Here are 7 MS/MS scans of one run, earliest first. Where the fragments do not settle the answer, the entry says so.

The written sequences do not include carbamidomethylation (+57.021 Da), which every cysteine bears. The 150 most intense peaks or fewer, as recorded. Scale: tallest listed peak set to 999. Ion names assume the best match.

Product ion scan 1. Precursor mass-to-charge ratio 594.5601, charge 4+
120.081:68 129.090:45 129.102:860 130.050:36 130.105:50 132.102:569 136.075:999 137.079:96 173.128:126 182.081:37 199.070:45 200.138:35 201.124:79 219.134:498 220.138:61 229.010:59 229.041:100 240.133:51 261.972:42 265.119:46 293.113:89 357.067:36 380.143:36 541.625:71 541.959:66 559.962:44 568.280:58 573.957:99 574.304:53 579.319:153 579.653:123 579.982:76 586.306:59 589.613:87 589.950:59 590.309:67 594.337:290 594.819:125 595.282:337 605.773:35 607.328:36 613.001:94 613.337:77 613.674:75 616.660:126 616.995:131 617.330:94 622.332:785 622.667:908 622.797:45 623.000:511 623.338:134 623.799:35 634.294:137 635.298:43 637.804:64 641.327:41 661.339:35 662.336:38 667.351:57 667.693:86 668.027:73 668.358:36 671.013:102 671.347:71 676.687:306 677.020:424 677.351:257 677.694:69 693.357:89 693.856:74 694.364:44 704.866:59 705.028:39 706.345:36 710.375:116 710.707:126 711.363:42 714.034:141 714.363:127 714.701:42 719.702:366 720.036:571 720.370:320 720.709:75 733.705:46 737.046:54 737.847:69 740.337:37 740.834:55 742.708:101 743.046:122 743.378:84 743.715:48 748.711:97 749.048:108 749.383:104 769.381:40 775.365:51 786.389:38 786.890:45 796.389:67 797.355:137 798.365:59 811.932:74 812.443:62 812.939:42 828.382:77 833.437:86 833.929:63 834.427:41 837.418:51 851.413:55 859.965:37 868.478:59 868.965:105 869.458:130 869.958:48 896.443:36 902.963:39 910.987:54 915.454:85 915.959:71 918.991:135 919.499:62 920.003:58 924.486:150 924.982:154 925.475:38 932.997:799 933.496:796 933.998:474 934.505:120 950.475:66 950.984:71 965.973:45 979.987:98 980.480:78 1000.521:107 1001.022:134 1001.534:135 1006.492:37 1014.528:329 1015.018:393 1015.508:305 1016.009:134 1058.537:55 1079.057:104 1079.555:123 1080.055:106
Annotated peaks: 132.102 y1, 136.075 Y immonium, 137.079 Y immonium+i, 200.138 b2, 201.124 y2-H2O, 219.134 y2, 220.138 y2+i, 265.119 internal EY-CO, 293.113 internal EY, 380.143 internal YES, 541.625 b14(3+), 541.959 b14(3+)+i, 579.319 b15(3+), 579.653 b15(3+)+i, 590.309 precursor-NH3(4+), 622.332 b16(3+), 622.667 b16(3+)+i, 623.000 b16(3+)+2i, 623.338 b16(3+)+3i, 676.687 b17(3+), 677.020 b17(3+)+i, 677.351 b17(3+)+2i, 719.702 b18(3+), 720.036 b18(3+)+i, 720.370 b18(3+)+2i, 720.709 b18(3+)+3i, 748.711 b19(3+), 749.048 b19(3+)+i, 749.383 b19(3+)+2i, 811.932 b14(2+), 859.965 b15-NH3(2+), 868.478 b15(2+), 924.486 b16-NH3(2+), 924.982 b16-NH3(2+)+i, 932.997 b16(2+), 933.496 b16(2+)+i, 933.998 b16(2+)+2i, 934.505 b16(2+)+3i, 1014.528 b17(2+), 1079.057 b18(2+), 1079.555 b18(2+)+i, 1080.055 b18(2+)+2i
Possible identities:
- KAKEEERPQIRGAELEYESL, probability 90%
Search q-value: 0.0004 | Protein's organism: Homo sapiens

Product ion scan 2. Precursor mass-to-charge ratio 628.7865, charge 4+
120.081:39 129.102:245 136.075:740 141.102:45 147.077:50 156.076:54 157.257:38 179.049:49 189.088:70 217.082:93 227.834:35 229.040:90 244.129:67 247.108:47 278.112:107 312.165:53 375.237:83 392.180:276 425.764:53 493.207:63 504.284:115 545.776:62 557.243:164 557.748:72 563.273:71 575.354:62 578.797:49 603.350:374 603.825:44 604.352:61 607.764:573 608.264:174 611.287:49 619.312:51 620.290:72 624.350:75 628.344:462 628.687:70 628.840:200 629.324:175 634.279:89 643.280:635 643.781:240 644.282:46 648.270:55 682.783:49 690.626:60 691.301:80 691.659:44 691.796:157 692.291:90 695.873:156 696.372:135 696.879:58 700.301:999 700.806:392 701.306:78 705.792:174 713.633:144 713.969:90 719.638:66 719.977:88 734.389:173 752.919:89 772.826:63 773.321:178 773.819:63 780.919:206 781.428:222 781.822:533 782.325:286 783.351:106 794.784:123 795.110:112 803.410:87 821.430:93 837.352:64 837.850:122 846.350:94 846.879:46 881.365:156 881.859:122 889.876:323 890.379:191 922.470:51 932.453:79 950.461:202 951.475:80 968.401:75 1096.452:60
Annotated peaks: 120.081 F immonium, 136.075 Y immonium, 179.049 y1, 189.088 internal SE-CO, 217.082 internal SE, 244.129 b4-NH3(2+), 278.112 internal YN, 375.237 b3, 392.180 y5(2+), 493.207 y7(2+), 504.284 b4, 557.243 y8(2+), 557.748 y8(2+)+i, 575.354 a5, 603.350 b5, 604.352 b5+i, 607.764 y9(2+), 608.264 y9(2+)+i, 620.290 y4, 634.279 y10-H2O(2+), 643.280 y10(2+), 643.781 y10(2+)+i, 644.282 y10(2+)+2i, 691.301 y11-H2O(2+), 691.796 y11-NH3(2+), 692.291 y11-NH3(2+)+i, 700.301 y11(2+), 700.806 y11(2+)+i, 701.306 y11(2+)+2i, 734.389 b6, 772.826 y12-H2O(2+), 773.321 y12-NH3(2+), 773.819 y12-NH3(2+)+i, 781.822 y12(2+), 782.325 y12(2+)+i, 783.351 y5, 803.410 b7-H2O, 821.430 b7, 837.352 y13-H2O(2+), 837.850 y13-NH3(2+), 846.350 y13(2+), 881.365 y6-NH3, 889.876 y14(2+), 890.379 y14(2+)+i, 922.470 a8, 932.453 b8-H2O, 950.461 b8, 968.401 y7-NH3, 1096.452 y8-NH3
Possible identities:
- KFVEVMSEYNATQSDYRERC, probability 99%
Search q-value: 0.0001 | Protein's organism: Homo sapiens

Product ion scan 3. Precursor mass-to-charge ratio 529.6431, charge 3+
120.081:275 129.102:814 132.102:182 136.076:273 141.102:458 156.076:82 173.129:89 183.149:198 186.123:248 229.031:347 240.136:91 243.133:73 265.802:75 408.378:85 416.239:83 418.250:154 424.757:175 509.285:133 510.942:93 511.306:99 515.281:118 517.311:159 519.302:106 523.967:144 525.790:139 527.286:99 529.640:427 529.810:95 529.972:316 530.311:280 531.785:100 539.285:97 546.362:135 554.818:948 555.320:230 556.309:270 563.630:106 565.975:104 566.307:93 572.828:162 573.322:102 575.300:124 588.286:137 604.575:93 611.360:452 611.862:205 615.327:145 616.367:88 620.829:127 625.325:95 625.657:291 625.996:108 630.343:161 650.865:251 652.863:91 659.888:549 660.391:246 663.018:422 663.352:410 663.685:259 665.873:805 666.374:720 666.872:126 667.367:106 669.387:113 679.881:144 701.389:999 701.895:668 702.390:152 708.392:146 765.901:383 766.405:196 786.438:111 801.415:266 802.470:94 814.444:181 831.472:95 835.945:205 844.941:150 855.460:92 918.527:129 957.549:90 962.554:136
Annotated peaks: 129.102 y1-H2O, 141.102 b3-H2O(2+), 186.123 b2, 523.967 precursor-NH3(3+), 529.640 precursor(3+), 529.972 precursor(3+)+i, 530.311 precursor(3+)+2i, 539.285 b5-NH3, 546.362 y5, 556.309 b5, 669.387 b6, 855.460 b8, 918.527 y9
Possible identities:
- KGIQEIADSVKALSK, probability 90%
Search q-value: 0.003 | Protein's organism: Homo sapiens

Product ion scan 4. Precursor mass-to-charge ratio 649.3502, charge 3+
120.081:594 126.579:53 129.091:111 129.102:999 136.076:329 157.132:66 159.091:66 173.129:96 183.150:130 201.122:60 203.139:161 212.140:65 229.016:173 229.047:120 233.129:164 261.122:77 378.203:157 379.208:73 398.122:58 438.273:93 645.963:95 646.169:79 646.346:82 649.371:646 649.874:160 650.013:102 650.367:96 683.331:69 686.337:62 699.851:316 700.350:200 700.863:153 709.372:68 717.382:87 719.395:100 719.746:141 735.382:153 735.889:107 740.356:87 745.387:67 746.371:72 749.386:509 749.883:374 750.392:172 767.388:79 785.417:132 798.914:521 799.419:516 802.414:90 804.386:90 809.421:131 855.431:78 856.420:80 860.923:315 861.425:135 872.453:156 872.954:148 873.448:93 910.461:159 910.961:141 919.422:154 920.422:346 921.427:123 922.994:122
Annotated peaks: 120.081 F immonium, 203.139 y2, 699.851 b12(2+), 700.350 b12(2+)+i, 749.386 b13(2+), 749.883 b13(2+)+i, 798.914 b14(2+), 799.419 b14(2+)+i, 809.421 y14(2+), 872.453 b15(2+), 872.954 b15(2+)+i, 873.448 b15(2+)+2i
Possible identities:
- KAEEQVQATRQEVVFLA, probability 90%
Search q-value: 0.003 | Protein's organism: Homo sapiens

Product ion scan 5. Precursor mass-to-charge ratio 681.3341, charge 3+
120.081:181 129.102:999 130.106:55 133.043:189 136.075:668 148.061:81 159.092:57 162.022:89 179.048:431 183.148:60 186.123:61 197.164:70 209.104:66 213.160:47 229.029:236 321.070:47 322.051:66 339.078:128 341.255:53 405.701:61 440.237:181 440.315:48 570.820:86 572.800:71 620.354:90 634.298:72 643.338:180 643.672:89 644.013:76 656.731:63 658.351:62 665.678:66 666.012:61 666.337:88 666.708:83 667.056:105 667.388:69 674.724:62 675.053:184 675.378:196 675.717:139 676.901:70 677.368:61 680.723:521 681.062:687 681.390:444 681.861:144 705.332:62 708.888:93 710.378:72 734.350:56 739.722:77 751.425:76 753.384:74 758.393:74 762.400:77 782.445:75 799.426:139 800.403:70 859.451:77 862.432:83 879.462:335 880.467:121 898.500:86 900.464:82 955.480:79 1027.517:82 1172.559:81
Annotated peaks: 133.043 C(cam) immonium, 179.048 y1, 321.070 y2-H2O, 339.078 y2, 341.255 b3, 708.888 b12(2+)
Possible identities:
- KVLVVDQLSM[Oxidation]RMLSSCC, probability 50%
- KVLVVDQLSMRM[Oxidation]LSSCC, probability 40%
Protein's organism: Homo sapiens
Probably mixed in: KLGVTANDVKNVIIWGNHSSTQYPDVNHAKV (5+, m/z 681.76): 667.388 y6, 799.426 b8, 879.462 y8, 898.500 b9

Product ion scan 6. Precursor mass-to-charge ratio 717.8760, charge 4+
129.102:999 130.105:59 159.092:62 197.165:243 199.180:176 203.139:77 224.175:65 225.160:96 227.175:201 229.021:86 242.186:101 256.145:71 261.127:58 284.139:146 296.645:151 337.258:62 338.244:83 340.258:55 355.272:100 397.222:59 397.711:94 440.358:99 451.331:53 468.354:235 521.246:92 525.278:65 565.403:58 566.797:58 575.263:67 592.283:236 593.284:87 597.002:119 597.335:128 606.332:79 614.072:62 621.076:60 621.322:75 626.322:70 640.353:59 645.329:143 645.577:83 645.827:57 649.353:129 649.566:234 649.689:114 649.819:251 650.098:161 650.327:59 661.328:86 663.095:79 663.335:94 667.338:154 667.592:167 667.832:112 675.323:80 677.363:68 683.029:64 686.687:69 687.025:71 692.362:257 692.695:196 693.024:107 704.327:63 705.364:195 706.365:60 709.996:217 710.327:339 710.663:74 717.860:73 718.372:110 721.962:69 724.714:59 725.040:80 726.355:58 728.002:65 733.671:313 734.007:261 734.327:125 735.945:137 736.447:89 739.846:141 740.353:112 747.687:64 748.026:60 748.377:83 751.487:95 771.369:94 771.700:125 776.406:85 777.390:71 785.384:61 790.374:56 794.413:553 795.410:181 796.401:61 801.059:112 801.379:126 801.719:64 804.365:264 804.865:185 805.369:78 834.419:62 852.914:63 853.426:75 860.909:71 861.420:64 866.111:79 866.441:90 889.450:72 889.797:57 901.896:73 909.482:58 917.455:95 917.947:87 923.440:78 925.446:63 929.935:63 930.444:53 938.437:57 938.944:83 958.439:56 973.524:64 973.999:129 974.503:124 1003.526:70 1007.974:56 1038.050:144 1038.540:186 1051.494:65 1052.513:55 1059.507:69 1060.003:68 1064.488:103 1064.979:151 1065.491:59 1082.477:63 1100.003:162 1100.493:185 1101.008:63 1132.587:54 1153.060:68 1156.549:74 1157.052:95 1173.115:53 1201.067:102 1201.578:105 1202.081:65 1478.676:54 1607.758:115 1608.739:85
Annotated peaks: 159.092 W immonium, 203.139 y2, 224.175 b2-H2O, 225.160 b2-NH3, 242.186 b2, 337.258 b3-H2O, 338.244 b3-NH3, 340.258 internal LLL, 355.272 b3, 397.222 internal LPW, 397.711 y8(2+), 440.358 a4, 451.331 b4-NH3, 468.354 b4, 521.246 internal PATHN, 525.278 y5, 565.403 b5, 592.283 internal PATHNA, 593.284 internal PATHNA+i, 606.332 b15(3+), 626.322 y6, 649.353 b16(3+), 649.689 b16(3+)+i, 692.362 b17(3+), 692.695 b17(3+)+i, 693.024 b17(3+)+2i, 724.714 b18(3+), 735.945 b12(2+), 736.447 b12(2+)+i, 751.487 b6, 776.406 y8-H2O, 777.390 y8-NH3, 794.413 y8, 795.410 y8+i, 801.059 y21(3+), 889.450 b23(3+), 923.440 y9, 929.935 y17-NH3(2+), 930.444 y17-NH3(2+)+i, 938.437 y17(2+), 938.944 y17(2+)+i, 973.524 b16(2+), 1038.050 b17(2+), 1052.513 y10, 1059.507 y19(2+), 1060.003 y19(2+)+i, 1201.067 y21(2+), 1201.578 y21(2+)+i, 1202.081 y21(2+)+2i
Possible identities:
- KLLLPWLEARIHEGCEEPATHNALA, probability 99%
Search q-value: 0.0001 | Protein's organism: Homo sapiens

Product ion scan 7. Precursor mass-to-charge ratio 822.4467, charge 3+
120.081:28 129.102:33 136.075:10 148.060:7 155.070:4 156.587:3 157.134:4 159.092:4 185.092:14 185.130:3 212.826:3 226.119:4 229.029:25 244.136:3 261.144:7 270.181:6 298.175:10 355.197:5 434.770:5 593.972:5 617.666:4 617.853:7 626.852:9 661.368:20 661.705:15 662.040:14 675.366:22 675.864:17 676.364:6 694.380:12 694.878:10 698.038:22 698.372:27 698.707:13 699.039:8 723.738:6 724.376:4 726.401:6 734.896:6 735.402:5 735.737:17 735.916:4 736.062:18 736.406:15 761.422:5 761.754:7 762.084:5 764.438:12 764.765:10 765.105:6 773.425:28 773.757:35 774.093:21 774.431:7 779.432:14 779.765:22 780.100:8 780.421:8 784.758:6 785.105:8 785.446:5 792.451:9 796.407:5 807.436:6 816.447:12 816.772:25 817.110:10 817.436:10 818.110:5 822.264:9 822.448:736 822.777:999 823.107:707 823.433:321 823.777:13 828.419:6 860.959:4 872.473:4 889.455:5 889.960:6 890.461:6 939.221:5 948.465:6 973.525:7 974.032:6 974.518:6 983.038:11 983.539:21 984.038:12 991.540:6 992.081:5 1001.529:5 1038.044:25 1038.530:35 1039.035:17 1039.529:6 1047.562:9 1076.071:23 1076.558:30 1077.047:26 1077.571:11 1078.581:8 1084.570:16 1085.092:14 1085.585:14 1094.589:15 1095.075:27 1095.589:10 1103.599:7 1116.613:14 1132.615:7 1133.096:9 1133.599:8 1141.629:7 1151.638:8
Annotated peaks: 148.060 y1, 185.092 b2, 261.144 y2, 270.181 a3, 298.175 b3, 355.197 b4, 617.853 b11(2+), 675.366 b12(2+), 675.864 b12(2+)+i, 676.364 b12(2+)+2i, 694.380 y11(2+), 694.878 y11(2+)+i, 784.758 y20(3+), 816.447 precursor-H2O(3+), 816.772 precursor-NH3(3+), 817.110 precursor-NH3(3+)+i, 822.448 precursor(3+), 822.777 precursor(3+)+i, 823.107 precursor(3+)+2i, 973.525 b17-NH3(2+), 974.032 b17-NH3(2+)+i, 983.038 y16-NH3(2+), 983.539 y16-NH3(2+)+i, 984.038 y16-NH3(2+)+2i, 991.540 y16(2+), 1038.044 b18-NH3(2+), 1047.562 y17-NH3(2+), 1076.071 y18-NH3(2+), 1084.570 y18(2+), 1094.589 b19-NH3(2+), 1116.613 y9, 1132.615 y19-NH3(2+)
Possible identities:
- [Acetyl]-AALGEPVRLERDICRAIELLE, probability 90%
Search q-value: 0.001 | Protein's organism: Homo sapiens

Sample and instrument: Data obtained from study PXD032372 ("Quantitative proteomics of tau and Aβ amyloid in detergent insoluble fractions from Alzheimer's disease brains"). The sample originates from Homo sapiens. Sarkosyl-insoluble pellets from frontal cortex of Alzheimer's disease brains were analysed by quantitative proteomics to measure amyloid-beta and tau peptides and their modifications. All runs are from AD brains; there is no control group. The sample: material: frontal cortex; clinical group: Alzheimer's disease. Protease: Lys-N. Measured on Orbitrap Eclipse (HCD).